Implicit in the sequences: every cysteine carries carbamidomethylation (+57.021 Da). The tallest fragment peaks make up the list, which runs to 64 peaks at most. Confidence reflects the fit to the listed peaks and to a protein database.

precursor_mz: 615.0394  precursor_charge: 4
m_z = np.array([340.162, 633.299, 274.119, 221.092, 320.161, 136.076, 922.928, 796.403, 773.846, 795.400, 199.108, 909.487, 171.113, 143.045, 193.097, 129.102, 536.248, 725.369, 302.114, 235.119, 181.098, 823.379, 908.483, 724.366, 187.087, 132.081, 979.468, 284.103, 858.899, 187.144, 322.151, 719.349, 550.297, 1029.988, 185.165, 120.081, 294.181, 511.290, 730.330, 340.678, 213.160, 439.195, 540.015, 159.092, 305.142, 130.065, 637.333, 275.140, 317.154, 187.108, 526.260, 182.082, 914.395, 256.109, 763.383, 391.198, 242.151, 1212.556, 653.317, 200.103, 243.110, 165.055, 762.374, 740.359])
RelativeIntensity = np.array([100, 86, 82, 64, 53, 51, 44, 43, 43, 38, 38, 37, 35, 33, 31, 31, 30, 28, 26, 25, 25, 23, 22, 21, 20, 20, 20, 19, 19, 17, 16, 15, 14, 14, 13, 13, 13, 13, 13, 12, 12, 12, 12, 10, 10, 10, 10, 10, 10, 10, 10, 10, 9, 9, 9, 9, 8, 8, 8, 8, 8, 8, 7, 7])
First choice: DWPTLGAAVSGGARCHSTPPPHDA
Confidence in the match: 0.90
Elemental formula: C105H157N33O34S; Calculated monoisotopic mass: 2456.1291 Da; Bonds covered: 11 of 23; Protein match: La-related protein 1-like (LOC113508673, A0A7E5X2W4); Organism: Trichoplusia ni; Observed mass: 2456.128 Da; Stretches of unproven order: D1-W2, G6-A7, G11-T18, P21-A24
What each peak is:
439.195 → y4+
536.248 → y5+
633.299 → y6+
317.154 → y6++
730.330 → y14++
773.846 → y15++
823.379 → y16++
858.899 → y17++
922.928 → y19++
979.468 → y20++
653.317 → y20+++
1029.988 → y21++
719.349 → y22+++
302.114 → b2+
284.103 → b2-H2O+
274.119 → a2+
200.103 → int. GAA
242.151 → int. LGA
511.290 → int. PTLGAA
159.092 → Imm-W

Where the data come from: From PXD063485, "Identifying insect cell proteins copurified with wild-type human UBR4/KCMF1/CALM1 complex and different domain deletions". Sample: Trichoplusia ni. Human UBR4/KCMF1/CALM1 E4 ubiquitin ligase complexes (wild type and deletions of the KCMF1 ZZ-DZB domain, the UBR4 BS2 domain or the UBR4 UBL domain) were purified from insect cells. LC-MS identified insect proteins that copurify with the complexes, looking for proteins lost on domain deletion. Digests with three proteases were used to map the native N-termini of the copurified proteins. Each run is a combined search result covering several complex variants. Sample conditions: strain: High Five cells; material: purified recombinant human UBR4/KCMF1/CALM1 complex with copurified insect proteins; extract: HisTrap affinity and size-exclusion purification. Protein cleavage by Asp-N. Spectra from Orbitrap Exploris 480, fragmentation method HCD.